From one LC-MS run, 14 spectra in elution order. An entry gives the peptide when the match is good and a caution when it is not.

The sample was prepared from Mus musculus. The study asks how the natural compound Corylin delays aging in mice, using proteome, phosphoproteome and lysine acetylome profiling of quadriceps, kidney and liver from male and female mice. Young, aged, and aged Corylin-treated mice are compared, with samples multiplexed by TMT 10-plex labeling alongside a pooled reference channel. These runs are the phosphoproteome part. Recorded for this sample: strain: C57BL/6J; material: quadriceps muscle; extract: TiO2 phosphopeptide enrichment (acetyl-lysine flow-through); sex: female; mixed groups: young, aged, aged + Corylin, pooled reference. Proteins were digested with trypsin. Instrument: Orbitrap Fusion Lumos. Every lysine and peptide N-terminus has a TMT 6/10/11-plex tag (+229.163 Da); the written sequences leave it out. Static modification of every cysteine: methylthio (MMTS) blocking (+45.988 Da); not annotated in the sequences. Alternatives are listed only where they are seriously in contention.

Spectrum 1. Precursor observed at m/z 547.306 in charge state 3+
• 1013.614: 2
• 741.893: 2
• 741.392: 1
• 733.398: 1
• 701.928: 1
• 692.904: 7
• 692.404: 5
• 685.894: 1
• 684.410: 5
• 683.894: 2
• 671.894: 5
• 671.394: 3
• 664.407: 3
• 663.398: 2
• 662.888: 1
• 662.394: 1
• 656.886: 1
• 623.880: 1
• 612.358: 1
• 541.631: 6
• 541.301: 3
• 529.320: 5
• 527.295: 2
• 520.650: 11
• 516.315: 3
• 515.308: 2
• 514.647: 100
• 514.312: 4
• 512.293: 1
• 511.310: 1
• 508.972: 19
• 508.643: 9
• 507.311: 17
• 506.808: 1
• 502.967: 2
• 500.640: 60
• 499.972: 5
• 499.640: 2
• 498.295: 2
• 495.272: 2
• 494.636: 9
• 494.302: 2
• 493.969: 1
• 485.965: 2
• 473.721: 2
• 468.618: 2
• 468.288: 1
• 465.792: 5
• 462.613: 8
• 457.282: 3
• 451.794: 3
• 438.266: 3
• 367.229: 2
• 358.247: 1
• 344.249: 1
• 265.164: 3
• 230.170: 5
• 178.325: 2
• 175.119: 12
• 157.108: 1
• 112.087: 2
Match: QKSQT[Phospho]PTRR (high)
Monoisotopic mass: 1638.8972 Da; Taxon: Mus musculus
Matched peaks: 175.119 (y(1)) | 529.320 (y(4)) | 265.164 (y(4)(2+)) | 358.247 (b(2)(2+)) | 465.792 (b(4)(2+)) | 733.398 (b(8)(2+)) | 157.108 (y(1)-H2O) | 511.310 (y(4)-H2O) | 512.293 (y(4)-NH3) | 612.358 (y(5)-H3PO4) | 457.282 (b(4)-NH3(2+)) | 1013.614 (b(5)-H3PO4) | 507.311 (b(5)-H3PO4(2+)) | 684.410 (b(8)-H3PO4(2+)) | 514.647 (parent-H3PO4(3+)) | 541.301 (parent-H2O(3+)) | 541.631 (parent-NH3(3+)) | 112.087 (Imm-R-NH3) | 230.170 (cleaved tag)

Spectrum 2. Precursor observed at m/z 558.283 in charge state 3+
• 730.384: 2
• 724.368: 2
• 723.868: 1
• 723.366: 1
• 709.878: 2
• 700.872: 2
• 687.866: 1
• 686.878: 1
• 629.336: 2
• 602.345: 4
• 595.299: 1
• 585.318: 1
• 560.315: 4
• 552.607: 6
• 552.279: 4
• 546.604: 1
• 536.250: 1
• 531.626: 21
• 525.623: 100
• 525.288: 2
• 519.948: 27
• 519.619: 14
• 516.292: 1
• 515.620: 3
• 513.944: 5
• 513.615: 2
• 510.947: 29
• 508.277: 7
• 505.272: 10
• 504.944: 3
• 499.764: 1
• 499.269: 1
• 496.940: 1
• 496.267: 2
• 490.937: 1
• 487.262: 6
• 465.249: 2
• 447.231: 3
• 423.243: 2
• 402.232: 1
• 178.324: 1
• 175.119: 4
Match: RSESRTS[Phospho]LGSQR (high) or RSESRT[Phospho]SLGSQR (very low)
These differ only in where the modification sits.
Monoisotopic mass: 1671.8257 Da; Taxon: Mus musculus
Matched peaks (first sequence): 175.119 (y(1)) | 447.231 (y(4)) | 560.315 (y(5)) | 536.250 (y(9)(2+)) | 602.345 (b(3)) | 423.243 (b(5)(2+)) | 629.336 (y(6)-H3PO4) | 730.384 (y(7)-H3PO4) | 487.262 (y(9)-H3PO4(2+)) | 595.299 (y(11)-H3PO4(2+)) | 585.318 (b(3)-NH3) | 465.249 (b(6)-NH3(2+)) | 508.277 (b(7)-H3PO4(2+)) | 700.872 (b(11)-H3PO4(2+)) | 525.623 (parent-H3PO4(3+)) | 552.279 (parent-H2O(3+)) | 552.607 (parent-NH3(3+))

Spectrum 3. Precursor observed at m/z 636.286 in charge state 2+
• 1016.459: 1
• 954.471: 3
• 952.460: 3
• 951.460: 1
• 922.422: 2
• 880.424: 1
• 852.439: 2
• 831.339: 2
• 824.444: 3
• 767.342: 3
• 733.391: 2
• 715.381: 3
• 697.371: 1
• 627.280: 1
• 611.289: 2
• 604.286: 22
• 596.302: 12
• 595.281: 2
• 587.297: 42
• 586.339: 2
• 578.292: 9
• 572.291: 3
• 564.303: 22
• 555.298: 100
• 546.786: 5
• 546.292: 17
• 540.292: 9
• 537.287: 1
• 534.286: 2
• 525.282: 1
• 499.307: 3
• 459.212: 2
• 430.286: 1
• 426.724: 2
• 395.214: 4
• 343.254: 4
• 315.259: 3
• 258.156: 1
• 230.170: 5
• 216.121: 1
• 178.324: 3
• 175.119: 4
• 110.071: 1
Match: ISS[Phospho]SEHM[Oxidation]R (low) or ISSS[Phospho]EHM[Oxidation]R (low)
These differ only in where the modification sits.
Taxon: Mus musculus
Matched peaks (first sequence): 175.119 (y(1)) | 459.212 (y(3)) | 343.254 (b(1)) | 430.286 (b(2)) | 258.156 (y(2)-CH4SO) | 395.214 (y(3)-CH4SO) | 611.289 (y(5)-CH4SO) | 831.339 (y(7)-H3PO4) | 499.307 (b(3)-H3PO4) | 586.339 (b(4)-H3PO4) | 715.381 (b(5)-H3PO4) | 852.439 (b(6)-H3PO4) | 426.724 (b(6)-H3PO4(2+)) | 315.259 (a(1)) | 587.297 (parent-H3PO4(2+)) | 604.286 (parent-CH4SO(2+)) | 627.280 (parent-H2O(2+)) | 110.071 (Imm-H) | 230.170 (cleaved tag)

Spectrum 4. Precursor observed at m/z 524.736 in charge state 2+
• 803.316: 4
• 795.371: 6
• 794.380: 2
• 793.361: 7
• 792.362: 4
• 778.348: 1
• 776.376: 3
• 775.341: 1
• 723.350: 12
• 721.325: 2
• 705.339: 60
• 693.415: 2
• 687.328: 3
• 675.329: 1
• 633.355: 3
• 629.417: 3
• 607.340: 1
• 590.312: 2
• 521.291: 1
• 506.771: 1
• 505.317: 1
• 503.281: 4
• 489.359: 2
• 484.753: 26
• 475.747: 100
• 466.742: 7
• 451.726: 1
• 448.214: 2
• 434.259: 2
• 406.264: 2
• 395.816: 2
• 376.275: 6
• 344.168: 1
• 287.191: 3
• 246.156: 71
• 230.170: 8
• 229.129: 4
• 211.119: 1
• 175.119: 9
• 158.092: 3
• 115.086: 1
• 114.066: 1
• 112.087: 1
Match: GFS[Phospho]SDAR (moderate) or GFSS[Phospho]DAR (very low)
These differ only in where the modification sits.
Taxon: Mus musculus
Matched peaks (first sequence): 175.119 (y(1)) | 246.156 (y(2)) | 448.214 (y(4)) | 287.191 (b(1)) | 434.259 (b(2)) | 803.316 (b(5)) | 158.092 (y(1)-NH3) | 229.129 (y(2)-NH3) | 503.281 (b(3)-H3PO4) | 590.312 (b(4)-H3PO4) | 705.339 (b(5)-H3PO4) | 776.376 (b(6)-H3PO4) | 406.264 (a(2)) | 475.747 (parent-H3PO4(2+)) | 112.087 (Imm-R-NH3) | 230.170 (cleaved tag)

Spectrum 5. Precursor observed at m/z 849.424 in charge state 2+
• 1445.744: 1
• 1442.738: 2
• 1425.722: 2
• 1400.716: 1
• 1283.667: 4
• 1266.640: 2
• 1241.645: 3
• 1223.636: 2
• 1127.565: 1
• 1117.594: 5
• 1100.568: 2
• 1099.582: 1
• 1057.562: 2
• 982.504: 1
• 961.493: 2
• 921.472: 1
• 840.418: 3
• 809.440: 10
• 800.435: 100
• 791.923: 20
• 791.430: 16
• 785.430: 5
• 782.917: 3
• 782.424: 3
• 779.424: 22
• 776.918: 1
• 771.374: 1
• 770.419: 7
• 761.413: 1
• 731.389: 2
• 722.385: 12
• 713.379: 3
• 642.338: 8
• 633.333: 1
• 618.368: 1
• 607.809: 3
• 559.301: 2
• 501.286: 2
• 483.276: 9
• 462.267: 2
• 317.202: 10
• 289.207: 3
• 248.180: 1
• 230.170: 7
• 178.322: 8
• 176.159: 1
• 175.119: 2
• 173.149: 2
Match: SPS[Phospho]PVSSERSLSR (very high)
Monoisotopic mass: 1696.8348 Da; Taxon: Mus musculus
Matched peaks: 175.119 (y(1)) | 462.267 (y(4)) | 618.368 (y(5)) | 921.472 (y(8)) | 1117.594 (y(10)) | 559.301 (y(10)(2+)) | 317.202 (b(1)) | 1099.582 (y(10)-H2O) | 1100.568 (y(10)-NH3) | 1283.667 (y(12)-H3PO4) | 642.338 (y(12)-H3PO4(2+)) | 483.276 (b(3)-H3PO4) | 982.504 (b(8)-H3PO4) | 713.379 (b(12)-H3PO4(2+)) | 289.207 (a(1)) | 800.435 (parent-H3PO4(2+)) | 840.418 (parent-H2O(2+)) | 230.170 (cleaved tag)

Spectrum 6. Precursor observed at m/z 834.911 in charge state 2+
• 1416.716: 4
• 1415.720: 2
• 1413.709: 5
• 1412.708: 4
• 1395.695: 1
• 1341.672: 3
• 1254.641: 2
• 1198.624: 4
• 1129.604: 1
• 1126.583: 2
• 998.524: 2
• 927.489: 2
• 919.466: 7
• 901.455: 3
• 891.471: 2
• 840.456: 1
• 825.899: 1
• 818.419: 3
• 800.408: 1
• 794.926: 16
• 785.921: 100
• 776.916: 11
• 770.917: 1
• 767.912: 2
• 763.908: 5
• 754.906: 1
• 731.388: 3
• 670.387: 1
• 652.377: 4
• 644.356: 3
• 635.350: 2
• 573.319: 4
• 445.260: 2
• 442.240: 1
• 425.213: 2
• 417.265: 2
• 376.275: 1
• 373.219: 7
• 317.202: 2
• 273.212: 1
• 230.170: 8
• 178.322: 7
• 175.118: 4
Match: SGAQASSTPLS[Phospho]PTR (very high)
Monoisotopic mass: 1667.8083 Da; Taxon: Mus musculus
Matched peaks: 175.118 (y(1)) | 373.219 (y(3)) | 317.202 (b(1)) | 445.260 (b(3)) | 573.319 (b(4)) | 644.356 (b(5)) | 731.388 (b(6)) | 818.419 (b(7)) | 919.466 (b(8)) | 1129.604 (b(10)) | 442.240 (y(4)-H3PO4) | 652.377 (y(6)-H3PO4) | 840.456 (y(8)-H3PO4) | 927.489 (y(9)-H3PO4) | 1126.583 (y(11)-H3PO4) | 1254.641 (y(13)-H3PO4) | 800.408 (b(7)-H2O) | 901.455 (b(8)-H2O) | 1198.624 (b(11)-H3PO4) | 417.265 (a(3)) | 891.471 (a(8)) | 785.921 (parent-H3PO4(2+)) | 825.899 (parent-H2O(2+)) | 230.170 (cleaved tag)

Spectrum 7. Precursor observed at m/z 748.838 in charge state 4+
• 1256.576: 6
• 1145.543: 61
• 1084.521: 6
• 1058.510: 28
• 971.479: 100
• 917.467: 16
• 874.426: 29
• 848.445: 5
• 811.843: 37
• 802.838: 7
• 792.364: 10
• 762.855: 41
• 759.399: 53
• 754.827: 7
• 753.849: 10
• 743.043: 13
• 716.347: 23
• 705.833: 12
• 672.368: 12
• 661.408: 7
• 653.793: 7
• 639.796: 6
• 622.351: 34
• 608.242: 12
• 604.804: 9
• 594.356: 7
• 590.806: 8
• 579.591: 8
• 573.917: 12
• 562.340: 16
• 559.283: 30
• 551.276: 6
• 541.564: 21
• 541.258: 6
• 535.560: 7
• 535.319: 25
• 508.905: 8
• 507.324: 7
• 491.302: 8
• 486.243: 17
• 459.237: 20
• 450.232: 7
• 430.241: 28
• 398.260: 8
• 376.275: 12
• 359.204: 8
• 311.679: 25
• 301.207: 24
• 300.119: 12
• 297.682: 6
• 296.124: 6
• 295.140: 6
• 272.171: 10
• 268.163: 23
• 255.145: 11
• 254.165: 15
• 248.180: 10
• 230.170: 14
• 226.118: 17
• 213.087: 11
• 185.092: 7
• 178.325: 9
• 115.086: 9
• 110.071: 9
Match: APHSPES[Phospho]PGHSDNPQSSPDSLEASPR (very high)
Monoisotopic mass: 2991.3199 Da; Taxon: Mus musculus
Matched peaks: 272.171 (y(2)) | 359.204 (y(3)) | 430.241 (y(4)) | 559.283 (y(5)) | 672.368 (y(6)) | 759.399 (y(7)) | 874.426 (y(8)) | 971.479 (y(9)) | 486.243 (y(9)(2+)) | 1058.510 (y(10)) | 1145.543 (y(11)) | 301.207 (b(1)) | 398.260 (b(2)) | 535.319 (b(3)) | 268.163 (b(3)(2+)) | 622.351 (b(4)) | 311.679 (b(4)(2+)) | 848.445 (b(6)) | 653.793 (b(10)(2+)) | 754.827 (b(12)(2+)) | 811.843 (b(13)(2+)) | 541.564 (b(13)(3+)) | 573.917 (b(14)(3+)) | 255.145 (y(2)-NH3) | 1256.576 (y(12)-NH3) | 917.467 (b(7)-H3PO4) | 459.237 (b(7)-H3PO4(2+)) | 604.804 (b(10)-H3PO4(2+)) | 705.833 (b(12)-H3PO4(2+)) | 762.855 (b(13)-H3PO4(2+)) | 802.838 (b(13)-H2O(2+)) | 507.324 (a(3)) | 594.356 (a(4)) | 185.092 (int SP) | 213.087 (int PD) | 226.118 (int PQ) | 300.119 (int SPD) | 608.242 (int PGHSDN) | 110.071 (Imm-H) | 230.170 (cleaved tag)

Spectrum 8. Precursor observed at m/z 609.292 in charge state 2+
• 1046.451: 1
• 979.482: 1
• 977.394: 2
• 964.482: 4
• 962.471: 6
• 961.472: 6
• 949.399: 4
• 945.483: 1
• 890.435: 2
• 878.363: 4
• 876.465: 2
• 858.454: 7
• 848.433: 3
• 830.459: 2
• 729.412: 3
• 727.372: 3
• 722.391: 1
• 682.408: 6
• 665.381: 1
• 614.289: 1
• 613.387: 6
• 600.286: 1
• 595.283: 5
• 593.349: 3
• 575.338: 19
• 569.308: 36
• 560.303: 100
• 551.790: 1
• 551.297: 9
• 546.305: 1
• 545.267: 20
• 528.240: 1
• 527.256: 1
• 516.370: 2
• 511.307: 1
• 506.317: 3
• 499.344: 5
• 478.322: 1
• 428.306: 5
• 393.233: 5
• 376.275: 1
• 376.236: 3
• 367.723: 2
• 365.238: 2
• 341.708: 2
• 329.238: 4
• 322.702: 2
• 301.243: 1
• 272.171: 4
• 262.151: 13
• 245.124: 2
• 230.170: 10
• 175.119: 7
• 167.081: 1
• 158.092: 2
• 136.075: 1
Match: YLS[Phospho]PGESR (very high)
Monoisotopic mass: 1216.5692 Da; Taxon: Mus musculus
Matched peaks: 175.119 (y(1)) | 262.151 (y(2)) | 545.267 (y(5)) | 393.233 (b(1)) | 506.317 (b(2)) | 158.092 (y(1)-NH3) | 245.124 (y(2)-NH3) | 527.256 (y(5)-H2O) | 528.240 (y(5)-NH3) | 614.289 (y(6)-H3PO4) | 727.372 (y(7)-H3PO4) | 575.338 (b(3)-H3PO4) | 729.412 (b(5)-H3PO4) | 858.454 (b(6)-H3PO4) | 945.483 (b(7)-H3PO4) | 365.238 (a(1)) | 478.322 (a(2)) | 560.303 (parent-H3PO4(2+)) | 600.286 (parent-H2O(2+)) | 136.075 (Imm-Y) | 230.170 (cleaved tag)

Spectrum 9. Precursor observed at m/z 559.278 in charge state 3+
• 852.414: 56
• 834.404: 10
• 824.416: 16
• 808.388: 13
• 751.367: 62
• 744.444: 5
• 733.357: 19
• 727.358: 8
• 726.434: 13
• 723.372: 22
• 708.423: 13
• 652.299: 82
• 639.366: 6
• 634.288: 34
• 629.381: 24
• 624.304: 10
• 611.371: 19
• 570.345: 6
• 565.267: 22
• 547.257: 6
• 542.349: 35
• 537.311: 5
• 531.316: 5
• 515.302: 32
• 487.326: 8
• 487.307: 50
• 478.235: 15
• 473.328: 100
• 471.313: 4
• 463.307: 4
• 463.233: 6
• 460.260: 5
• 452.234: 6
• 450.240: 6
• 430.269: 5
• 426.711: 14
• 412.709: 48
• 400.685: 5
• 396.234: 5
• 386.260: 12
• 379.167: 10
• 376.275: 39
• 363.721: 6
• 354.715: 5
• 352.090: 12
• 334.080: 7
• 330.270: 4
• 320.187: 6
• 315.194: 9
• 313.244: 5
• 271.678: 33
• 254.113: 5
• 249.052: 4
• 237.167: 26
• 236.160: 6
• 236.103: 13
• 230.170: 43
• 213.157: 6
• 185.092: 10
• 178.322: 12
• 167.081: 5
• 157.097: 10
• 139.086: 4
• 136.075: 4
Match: CVSSVTPSS[Phospho]PK (very high)
Monoisotopic mass: 1674.8128 Da; Taxon: Mus musculus
Matched peaks: 376.275 (y(1)) | 473.328 (y(2)) | 237.167 (y(2)(2+)) | 727.358 (y(4)) | 824.416 (y(5)) | 412.709 (y(5)(2+)) | 463.233 (y(6)(2+)) | 379.167 (b(1)) | 478.235 (b(2)) | 565.267 (b(3)) | 652.299 (b(4)) | 751.367 (b(5)) | 852.414 (b(6)) | 542.349 (y(3)-H3PO4) | 271.678 (y(3)-H3PO4(2+)) | 629.381 (y(4)-H3PO4) | 315.194 (y(4)-H3PO4(2+)) | 726.434 (y(5)-H3PO4) | 363.721 (y(5)-H3PO4(2+)) | 547.257 (b(3)-H2O) | 634.288 (b(4)-H2O) | 733.357 (b(5)-H2O) | 834.404 (b(6)-H2O) | 450.240 (a(2)) | 624.304 (a(4)) | 723.372 (a(5)) | 157.097 (int PS-CO) | 167.081 (int PS-H2O) | 185.092 (int PS) | 334.080 (int PSS[Phospho]-H2O) | 352.090 (int PSS[Phospho]) | 230.170 (cleaved tag)

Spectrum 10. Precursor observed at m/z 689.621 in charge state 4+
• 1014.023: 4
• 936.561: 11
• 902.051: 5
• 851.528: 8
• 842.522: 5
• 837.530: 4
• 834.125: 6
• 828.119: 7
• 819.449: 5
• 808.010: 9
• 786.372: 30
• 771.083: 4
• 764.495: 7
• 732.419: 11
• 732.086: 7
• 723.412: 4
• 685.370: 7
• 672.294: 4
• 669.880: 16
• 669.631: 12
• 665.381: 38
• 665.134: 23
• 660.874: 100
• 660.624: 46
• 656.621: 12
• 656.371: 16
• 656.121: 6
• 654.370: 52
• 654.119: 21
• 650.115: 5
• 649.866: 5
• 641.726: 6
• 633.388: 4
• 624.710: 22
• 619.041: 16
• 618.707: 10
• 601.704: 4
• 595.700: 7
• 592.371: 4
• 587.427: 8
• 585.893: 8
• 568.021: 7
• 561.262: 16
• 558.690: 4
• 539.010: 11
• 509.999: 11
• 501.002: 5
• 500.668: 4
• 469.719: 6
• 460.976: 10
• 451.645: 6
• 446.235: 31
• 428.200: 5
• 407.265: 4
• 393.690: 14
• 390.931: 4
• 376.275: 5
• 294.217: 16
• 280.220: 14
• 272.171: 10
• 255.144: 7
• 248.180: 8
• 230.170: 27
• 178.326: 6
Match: KPEKPLFSSTS[Phospho]PQDSSPR (very high)
Monoisotopic mass: 2754.4562 Da
Matched peaks: 272.171 (y(2)) | 446.235 (y(4)) | 561.262 (y(5)) | 786.372 (y(7)) | 393.690 (y(7)(2+)) | 587.427 (b(1)) | 294.217 (b(1)(2+)) | 407.265 (b(3)(2+)) | 585.893 (b(4)(2+)) | 390.931 (b(4)(3+)) | 460.976 (b(6)(3+)) | 764.495 (b(7)(2+)) | 509.999 (b(7)(3+)) | 808.010 (b(8)(2+)) | 539.010 (b(8)(3+)) | 851.528 (b(9)(2+)) | 568.021 (b(9)(3+)) | 902.051 (b(10)(2+)) | 601.704 (b(10)(3+)) | 255.144 (y(2)-NH3) | 672.294 (y(6)-NH3) | 428.200 (y(8)-H3PO4(2+)) | 842.522 (b(9)-H2O(2+)) | 936.561 (b(11)-H3PO4(2+)) | 685.370 (parent-NH3(4+)) | 230.170 (cleaved tag)

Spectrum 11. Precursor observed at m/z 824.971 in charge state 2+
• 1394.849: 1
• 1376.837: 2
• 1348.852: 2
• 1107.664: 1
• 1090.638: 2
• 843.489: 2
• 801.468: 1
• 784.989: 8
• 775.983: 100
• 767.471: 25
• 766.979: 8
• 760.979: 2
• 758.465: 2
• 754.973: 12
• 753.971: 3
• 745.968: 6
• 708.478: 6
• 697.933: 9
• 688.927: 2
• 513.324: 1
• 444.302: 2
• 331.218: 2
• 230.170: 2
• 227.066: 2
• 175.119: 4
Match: TLS[Phospho]SSRPPLLLR (low) or TLSS[Phospho]SRPPLLLR (very low) or TLSSS[Phospho]RPPLLLR (very low)
These differ only in where the modification sits.
Taxon: Mus musculus
Matched peaks (first sequence): 175.119 (y(1)) | 708.478 (y(6)) | 331.218 (b(1)) | 444.302 (b(2)) | 1107.664 (y(10)-H3PO4) | 513.324 (b(3)-H3PO4) | 843.489 (b(6)-H3PO4) | 1376.837 (b(11)-H3PO4) | 688.927 (b(11)-H3PO4(2+)) | 775.983 (parent-H3PO4(2+)) | 230.170 (cleaved tag)

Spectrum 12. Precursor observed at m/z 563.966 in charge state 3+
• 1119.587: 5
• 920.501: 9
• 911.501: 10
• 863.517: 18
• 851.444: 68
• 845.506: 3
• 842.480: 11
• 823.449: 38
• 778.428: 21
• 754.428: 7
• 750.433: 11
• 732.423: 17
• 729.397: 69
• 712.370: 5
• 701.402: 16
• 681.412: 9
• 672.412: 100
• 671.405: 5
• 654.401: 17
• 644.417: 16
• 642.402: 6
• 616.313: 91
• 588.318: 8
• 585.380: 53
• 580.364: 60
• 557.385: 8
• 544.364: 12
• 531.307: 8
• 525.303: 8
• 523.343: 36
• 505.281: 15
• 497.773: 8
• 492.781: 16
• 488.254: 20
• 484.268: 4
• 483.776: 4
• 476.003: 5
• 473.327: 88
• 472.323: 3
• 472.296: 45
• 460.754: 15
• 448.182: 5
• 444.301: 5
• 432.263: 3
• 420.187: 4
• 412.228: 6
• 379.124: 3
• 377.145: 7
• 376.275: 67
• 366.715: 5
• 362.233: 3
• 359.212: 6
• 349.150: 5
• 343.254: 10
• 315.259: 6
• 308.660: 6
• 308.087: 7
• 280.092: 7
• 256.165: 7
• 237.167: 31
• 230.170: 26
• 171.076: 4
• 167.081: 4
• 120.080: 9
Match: EEQLLS[Phospho]TGFK (very high)
Monoisotopic mass: 1688.8792 Da; Taxon: Mus musculus
Matched peaks: 376.275 (y(1)) | 523.343 (y(2)) | 580.364 (y(3)) | 681.412 (y(4)) | 359.212 (b(1)) | 488.254 (b(2)) | 616.313 (b(3)) | 729.397 (b(4)) | 842.480 (b(5)) | 750.433 (y(5)-H3PO4) | 863.517 (y(6)-H3PO4) | 432.263 (y(6)-H3PO4(2+)) | 712.370 (b(4)-NH3) | 911.501 (b(6)-H3PO4) | 588.318 (a(3)) | 701.402 (a(4)) | 531.307 (parent-H3PO4(3+)) | 120.080 (Imm-F) | 230.170 (cleaved tag)

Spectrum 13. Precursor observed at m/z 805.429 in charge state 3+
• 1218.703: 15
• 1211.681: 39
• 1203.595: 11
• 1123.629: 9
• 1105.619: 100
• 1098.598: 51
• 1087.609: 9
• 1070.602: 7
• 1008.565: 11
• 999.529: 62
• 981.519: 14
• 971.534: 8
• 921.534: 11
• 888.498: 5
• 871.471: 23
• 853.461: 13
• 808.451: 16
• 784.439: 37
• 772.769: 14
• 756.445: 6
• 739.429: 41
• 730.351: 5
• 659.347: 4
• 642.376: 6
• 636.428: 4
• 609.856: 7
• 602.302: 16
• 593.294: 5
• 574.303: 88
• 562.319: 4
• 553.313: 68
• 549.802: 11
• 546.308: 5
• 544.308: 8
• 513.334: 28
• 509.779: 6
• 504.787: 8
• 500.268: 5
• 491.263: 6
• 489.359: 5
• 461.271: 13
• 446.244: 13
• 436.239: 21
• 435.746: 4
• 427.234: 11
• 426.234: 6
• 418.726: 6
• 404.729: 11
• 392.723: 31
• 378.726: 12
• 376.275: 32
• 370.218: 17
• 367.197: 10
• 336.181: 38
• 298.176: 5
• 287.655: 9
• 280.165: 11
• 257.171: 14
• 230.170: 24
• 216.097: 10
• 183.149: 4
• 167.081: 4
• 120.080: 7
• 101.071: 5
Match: SEQPLSQVLPSLS[Phospho]PEHK (very high)
Monoisotopic mass: 2413.2660 Da; Taxon: Mus musculus
Matched peaks: 376.275 (y(1)) | 513.334 (y(2)) | 257.171 (y(2)(2+)) | 642.376 (y(3)) | 739.429 (y(4)) | 370.218 (y(4)(2+)) | 1203.595 (y(8)) | 602.302 (y(8)(2+)) | 446.244 (b(2)) | 574.303 (b(3)) | 784.439 (b(5)) | 871.471 (b(6)) | 999.529 (b(7)) | 1098.598 (b(8)) | 1211.681 (b(9)) | 808.451 (y(5)-H3PO4) | 404.729 (y(5)-H3PO4(2+)) | 921.534 (y(6)-H3PO4) | 461.271 (y(6)-H3PO4(2+)) | 1008.565 (y(7)-H3PO4) | 504.787 (y(7)-H3PO4(2+)) | 1105.619 (y(8)-H3PO4) | 553.313 (y(8)-H3PO4(2+)) | 593.294 (y(8)-H2O(2+)) | 1218.703 (y(9)-H3PO4) | 609.856 (y(9)-H3PO4(2+)) | 853.461 (b(6)-H2O) | 981.519 (b(7)-H2O) | 546.308 (a(3)) | 756.445 (a(5)) | 971.534 (a(7)) | 1070.602 (a(8)) | 772.769 (parent-H3PO4(3+)) | 216.097 (int SQ) | 280.165 (int PLS-H2O) | 298.176 (int PLS) | 426.234 (int QPLS) | 101.071 (Imm-Q) | 230.170 (cleaved tag)

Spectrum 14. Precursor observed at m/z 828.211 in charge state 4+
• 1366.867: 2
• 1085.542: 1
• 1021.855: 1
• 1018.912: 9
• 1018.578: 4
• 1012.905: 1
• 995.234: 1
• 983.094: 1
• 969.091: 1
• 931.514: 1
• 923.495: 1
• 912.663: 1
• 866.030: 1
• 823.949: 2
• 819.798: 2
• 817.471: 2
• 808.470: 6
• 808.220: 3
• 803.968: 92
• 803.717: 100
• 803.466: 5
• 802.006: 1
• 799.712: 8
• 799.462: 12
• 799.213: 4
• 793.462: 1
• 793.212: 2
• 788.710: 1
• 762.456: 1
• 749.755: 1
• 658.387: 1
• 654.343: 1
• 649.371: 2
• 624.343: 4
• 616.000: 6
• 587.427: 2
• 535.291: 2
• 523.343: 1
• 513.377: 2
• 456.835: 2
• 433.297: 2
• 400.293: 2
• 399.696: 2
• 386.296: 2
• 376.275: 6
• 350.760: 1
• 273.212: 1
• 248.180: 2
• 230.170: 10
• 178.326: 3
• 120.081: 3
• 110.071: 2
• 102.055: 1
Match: KLVIQGKHIAM[Oxidation]HY[Phospho]S[Phospho]NPRPK (high)
Monoisotopic mass: 3308.8158 Da; Taxon: Mus musculus
Matched peaks: 376.275 (y(1)) | 587.427 (b(1)) | 350.760 (b(2)(2+)) | 400.293 (b(3)(2+)) | 912.663 (b(4)) | 456.835 (b(4)(2+)) | 803.717 (parent-H3PO4(4+)) | 823.949 (parent-NH3(4+)) | 110.071 (Imm-H) | 230.170 (cleaved tag) | 803.968 (parent-H3PO4(4+) 13C)